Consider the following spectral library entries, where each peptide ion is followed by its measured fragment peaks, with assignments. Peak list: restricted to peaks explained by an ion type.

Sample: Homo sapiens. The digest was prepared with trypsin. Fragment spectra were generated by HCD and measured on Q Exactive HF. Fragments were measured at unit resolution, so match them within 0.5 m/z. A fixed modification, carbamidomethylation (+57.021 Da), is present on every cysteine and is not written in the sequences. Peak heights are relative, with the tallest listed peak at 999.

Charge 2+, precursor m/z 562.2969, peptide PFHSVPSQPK
mz 129.12 intensity 469 ion y(1)-H2O,
mz 147.13 intensity 300 ion y(1),
mz 217.15 intensity 303 ion a(2),
mz 244.23 intensity 999 ion y(2),
mz 382.20 intensity 397 ion b(3),
mz 440.26 intensity 653 ion y(8)++,
mz 451.32 intensity 223 ion b(4)-H2O,
mz 556.33 intensity 822 ion y(5),
mz 557.31 intensity 199 ion y(5) isotope,
mz 568.33 intensity 219 ion b(5),
mz 655.43 intensity 171 ion y(6),
mz 742.42 intensity 643 ion y(7),
mz 743.26 intensity 197 ion y(7) isotope,
mz 879.50 intensity 355 ion y(8)
Certainty: secure

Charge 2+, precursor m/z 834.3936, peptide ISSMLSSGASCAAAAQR
mz 175.13 intensity 295 ion y(1),
mz 183.18 intensity 136 ion b(2)-H2O,
mz 201.19 intensity 138 ion b(2),
mz 285.10 intensity 150 ion y(2)-H2O,
mz 288.08 intensity 375 ion b(3),
mz 374.21 intensity 182 ion y(3),
mz 445.38 intensity 168 ion y(4),
mz 516.26 intensity 158 ion y(5),
mz 619.25 intensity 180 ion b(6),
mz 678.44 intensity 249 ion a(7),
mz 730.30 intensity 155 ion y(7)-NH3,
mz 747.49 intensity 220 ion y(7),
mz 816.36 intensity 257 ion b(9)-H2O or y(8)-H2O,
mz 962.41 intensity 297 ion y(10),
mz 1049.50 intensity 464 ion y(11),
mz 1136.54 intensity 999 ion y(12),
mz 1137.46 intensity 142 ion y(12) isotope,
mz 1249.58 intensity 364 ion y(13),
mz 1250.64 intensity 158 ion y(13) isotope
Certainty: secure